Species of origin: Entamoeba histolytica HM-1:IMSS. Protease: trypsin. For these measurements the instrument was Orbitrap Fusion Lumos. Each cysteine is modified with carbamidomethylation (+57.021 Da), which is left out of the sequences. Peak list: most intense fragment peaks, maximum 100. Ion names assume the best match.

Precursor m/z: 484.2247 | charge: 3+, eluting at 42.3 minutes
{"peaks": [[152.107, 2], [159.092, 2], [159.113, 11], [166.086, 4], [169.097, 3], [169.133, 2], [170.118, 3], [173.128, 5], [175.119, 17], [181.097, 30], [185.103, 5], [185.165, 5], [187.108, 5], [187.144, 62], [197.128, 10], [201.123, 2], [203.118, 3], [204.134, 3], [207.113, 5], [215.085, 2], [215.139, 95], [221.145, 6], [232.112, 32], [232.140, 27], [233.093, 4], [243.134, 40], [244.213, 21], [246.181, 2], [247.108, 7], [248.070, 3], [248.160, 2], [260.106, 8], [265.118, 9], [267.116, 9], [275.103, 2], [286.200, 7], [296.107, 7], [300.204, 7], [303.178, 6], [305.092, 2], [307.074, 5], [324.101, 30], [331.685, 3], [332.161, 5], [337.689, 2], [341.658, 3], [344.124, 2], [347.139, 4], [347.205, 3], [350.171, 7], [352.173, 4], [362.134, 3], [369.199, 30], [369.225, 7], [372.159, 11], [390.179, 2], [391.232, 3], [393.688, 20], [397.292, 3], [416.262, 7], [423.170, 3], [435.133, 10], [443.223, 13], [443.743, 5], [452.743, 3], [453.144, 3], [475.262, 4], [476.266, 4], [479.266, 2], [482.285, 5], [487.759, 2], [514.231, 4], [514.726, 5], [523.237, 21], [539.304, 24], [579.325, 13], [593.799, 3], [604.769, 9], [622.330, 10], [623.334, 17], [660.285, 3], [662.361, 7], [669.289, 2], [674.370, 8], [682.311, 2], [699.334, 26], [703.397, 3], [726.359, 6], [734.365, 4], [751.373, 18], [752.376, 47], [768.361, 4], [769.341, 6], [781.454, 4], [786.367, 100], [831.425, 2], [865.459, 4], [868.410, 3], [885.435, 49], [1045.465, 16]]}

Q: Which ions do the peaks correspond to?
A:
786.367  y7
215.139  a2
885.435  y8
243.134  b2
232.112  internal CV-CO
324.101  internal YC
369.199  y3
232.140  y2
699.334  y6
539.304  y5
523.237  y9^2
393.688  y7^2
175.119  y1
1045.465  y9
443.223  y8^2
159.113  internal VS-CO
435.133  internal EYC-H2O
604.769  y10^2
260.106  internal CV
296.107  internal YC-CO
350.171  y6^2
769.341  y7-NH3
514.726  y9-NH3^2
482.285  y4
187.108  internal VS
185.103  y3^2
768.361  y7-H2O
514.231  y9-H2O^2
352.173  y3-NH3
347.139  internal CVS
453.144  internal EYC
169.097  internal VS-H2O
868.410  y8-NH3
248.070  internal SC
660.285  y11-H2O^2
423.170  internal YCV
341.658  y6-NH3^2
305.092  internal SCG
669.289  y11^2
682.311  y6-NH3

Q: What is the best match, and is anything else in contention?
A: LEYCVSCGIHGR (0.99)
Probably mixed in: TLEFQTAR [z=2] - y3 347.205, y4 475.262, y5 622.330, y6 751.373